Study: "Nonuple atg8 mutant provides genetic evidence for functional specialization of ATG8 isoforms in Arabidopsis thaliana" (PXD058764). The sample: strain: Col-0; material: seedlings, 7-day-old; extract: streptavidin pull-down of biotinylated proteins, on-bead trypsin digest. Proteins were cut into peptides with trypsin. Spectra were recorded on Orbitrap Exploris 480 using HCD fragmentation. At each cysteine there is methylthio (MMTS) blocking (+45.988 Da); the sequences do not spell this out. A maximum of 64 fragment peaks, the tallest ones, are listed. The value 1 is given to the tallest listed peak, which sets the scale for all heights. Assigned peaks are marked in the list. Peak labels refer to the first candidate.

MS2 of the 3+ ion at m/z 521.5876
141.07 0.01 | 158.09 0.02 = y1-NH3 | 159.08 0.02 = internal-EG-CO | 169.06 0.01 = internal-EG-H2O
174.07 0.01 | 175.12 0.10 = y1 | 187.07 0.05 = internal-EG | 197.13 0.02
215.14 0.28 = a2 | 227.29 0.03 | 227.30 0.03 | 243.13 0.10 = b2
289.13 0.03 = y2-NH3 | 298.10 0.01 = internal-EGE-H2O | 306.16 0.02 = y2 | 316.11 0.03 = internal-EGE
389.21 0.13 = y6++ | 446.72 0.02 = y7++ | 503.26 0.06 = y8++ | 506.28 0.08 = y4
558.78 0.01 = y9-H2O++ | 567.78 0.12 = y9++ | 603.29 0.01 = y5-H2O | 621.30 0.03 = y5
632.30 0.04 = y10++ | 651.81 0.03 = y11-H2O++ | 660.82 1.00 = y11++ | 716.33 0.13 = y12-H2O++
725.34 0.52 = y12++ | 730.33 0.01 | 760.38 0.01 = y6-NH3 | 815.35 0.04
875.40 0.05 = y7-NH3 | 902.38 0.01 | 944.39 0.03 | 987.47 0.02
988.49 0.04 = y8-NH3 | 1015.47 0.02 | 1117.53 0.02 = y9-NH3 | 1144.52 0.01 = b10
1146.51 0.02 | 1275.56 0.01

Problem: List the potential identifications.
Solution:
#1 LEGEEIDRDSIMR | 99%

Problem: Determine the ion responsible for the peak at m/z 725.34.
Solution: For m/z 725.34, the assignment is y12++: the last 12 residues (EGEEIDRDSIMR), charge 2+.

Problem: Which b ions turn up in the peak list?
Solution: b2 and b10.